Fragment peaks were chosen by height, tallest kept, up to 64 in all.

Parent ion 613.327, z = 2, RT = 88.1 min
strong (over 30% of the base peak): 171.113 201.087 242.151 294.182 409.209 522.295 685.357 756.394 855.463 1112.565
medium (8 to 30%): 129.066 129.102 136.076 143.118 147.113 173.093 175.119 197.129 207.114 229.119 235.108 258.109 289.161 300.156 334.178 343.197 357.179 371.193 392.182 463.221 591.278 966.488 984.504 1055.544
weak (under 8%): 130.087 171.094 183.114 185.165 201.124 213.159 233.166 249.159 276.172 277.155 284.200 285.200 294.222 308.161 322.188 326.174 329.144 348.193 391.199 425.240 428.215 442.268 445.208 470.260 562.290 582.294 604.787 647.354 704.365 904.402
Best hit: LGAEVAYIDFK
Match probability: 99%
Modifications: none
Formula: C58H88N12O17
Calculated mass: 1224.6390 Da
Matched intensity: 86%
Backbone bonds with an ion: 10 of 10
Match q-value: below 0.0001
Organism: Bombyx mori
Measured neutral mass: 1224.639 Da
Annotated peaks: internal GA 129.066, y1-H2O 129.102, y1-NH3 130.087, Y immonium 136.076, a2 143.118, y1 147.113, b2 171.113, internal AE-CO 173.093, internal AE 201.087, internal EV-CO 201.124, internal AY-CO 207.114, internal EV 229.119, internal AY 235.108, b3 242.151, internal GAE 258.109, y2-H2O 276.172, y2-NH3 277.155, y2 294.182, internal AEV 300.156, y5-H2O++ 334.178, a4 343.197, internal AYI 348.193, internal GAEV 357.179, b4 371.193, y3-H2O 391.199, y3-NH3 392.182, y3 409.209, a5 442.268, internal EVAY 463.221, b5 470.260, y4 522.295, y5 685.357, b7 704.365, y6 756.394, y7 855.463, y8-H2O 966.488, y8 984.504, y9 1055.544, y10 1112.565

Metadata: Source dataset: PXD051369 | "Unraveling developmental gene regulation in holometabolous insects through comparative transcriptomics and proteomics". The sample under study is from Bombyx mori. Conditions of this sample: material: whole animal; time: pupa, day 3 post-pupation; stage: pupa. Enzyme: trypsin. Instrument: Orbitrap Exploris 480, HCD.